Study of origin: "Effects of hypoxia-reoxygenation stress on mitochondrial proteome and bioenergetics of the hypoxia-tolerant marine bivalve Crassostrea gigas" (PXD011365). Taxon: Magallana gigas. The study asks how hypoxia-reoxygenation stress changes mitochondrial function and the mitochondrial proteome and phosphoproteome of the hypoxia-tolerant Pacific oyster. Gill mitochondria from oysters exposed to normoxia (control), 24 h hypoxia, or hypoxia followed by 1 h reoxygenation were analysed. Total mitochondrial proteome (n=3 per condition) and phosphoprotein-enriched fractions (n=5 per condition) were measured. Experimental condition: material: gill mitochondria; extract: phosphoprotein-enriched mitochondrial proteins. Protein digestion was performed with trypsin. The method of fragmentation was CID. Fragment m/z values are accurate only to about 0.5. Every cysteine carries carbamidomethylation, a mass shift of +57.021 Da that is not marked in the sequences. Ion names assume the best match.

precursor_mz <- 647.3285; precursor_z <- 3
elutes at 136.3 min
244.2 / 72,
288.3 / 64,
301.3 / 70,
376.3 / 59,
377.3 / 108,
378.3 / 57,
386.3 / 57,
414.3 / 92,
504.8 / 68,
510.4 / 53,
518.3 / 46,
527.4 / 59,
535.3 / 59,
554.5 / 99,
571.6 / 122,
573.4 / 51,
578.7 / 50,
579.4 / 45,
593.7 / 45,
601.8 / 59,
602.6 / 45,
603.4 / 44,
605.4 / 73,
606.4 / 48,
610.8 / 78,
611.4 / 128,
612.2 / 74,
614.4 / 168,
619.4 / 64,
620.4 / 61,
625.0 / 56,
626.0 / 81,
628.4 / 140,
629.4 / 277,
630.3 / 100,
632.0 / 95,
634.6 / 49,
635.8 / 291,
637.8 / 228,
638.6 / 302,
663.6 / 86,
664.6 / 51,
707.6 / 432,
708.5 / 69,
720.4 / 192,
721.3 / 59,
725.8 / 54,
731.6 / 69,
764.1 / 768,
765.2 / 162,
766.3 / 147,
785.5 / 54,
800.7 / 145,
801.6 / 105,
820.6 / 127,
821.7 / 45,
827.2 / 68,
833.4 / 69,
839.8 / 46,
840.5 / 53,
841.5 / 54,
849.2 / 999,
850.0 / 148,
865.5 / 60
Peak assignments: 288.3 (y2 +IR), 720.4 (y6), 833.4 (y7 +L), 535.3 (y9^2 +HV), 707.6 (y13^2), 764.1 (y14^2 +I), 820.6 (y15^2 +L), 849.2 (y16^2 +G), 244.2 (b2 +DQ), 301.3 (b3 +G), 414.3 (b4 +L), 527.4 (b5 +I), 554.5 (b11^2), 614.4 (b6 or y11^2), 721.3 (y6 isotope)
Candidate: DQGLISVASHVLDDSDIR (prob. 0.99)
PTMs: none; Calculated monoisotopic mass: 1938.9647 Da; Cleavages seen: 8 of 17; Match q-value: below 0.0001; Residues the ladder does not order: D1-Q2, S6-S9, H10-V11, D13-D16, I17-R18